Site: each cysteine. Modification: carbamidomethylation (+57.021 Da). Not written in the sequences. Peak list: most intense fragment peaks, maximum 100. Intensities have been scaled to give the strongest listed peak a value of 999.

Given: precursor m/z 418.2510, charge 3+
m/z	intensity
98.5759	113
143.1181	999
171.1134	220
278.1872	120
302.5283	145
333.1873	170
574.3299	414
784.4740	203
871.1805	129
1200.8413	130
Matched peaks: 333.1873 y3 +TGR; 574.3299 y6 +AAV; 784.4740 y8 +PL; 171.1134 b2 +GI; 143.1181 a2
Proposed peptide: GIAGGLPLAAVTGR
How sure: 90%
Formula: C55H97N17O16 | Calculated monoisotopic mass: 1251.7299 Da | Precursor error: +1.0 ppm | Share of listed intensity explained: 76% | Backbone bonds with an ion: 4 of 13 | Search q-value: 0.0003 | Order not shown by the fragments: G1-I2, A3-L6, P7-L8, A9-V11, T12-R14

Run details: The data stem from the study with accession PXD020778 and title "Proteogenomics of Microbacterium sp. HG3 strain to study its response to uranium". Sample origin: Microbacterium sp. Conditions of this sample: strain: HG3. Protease used: trypsin. The mass spectrometer was Q Exactive HF.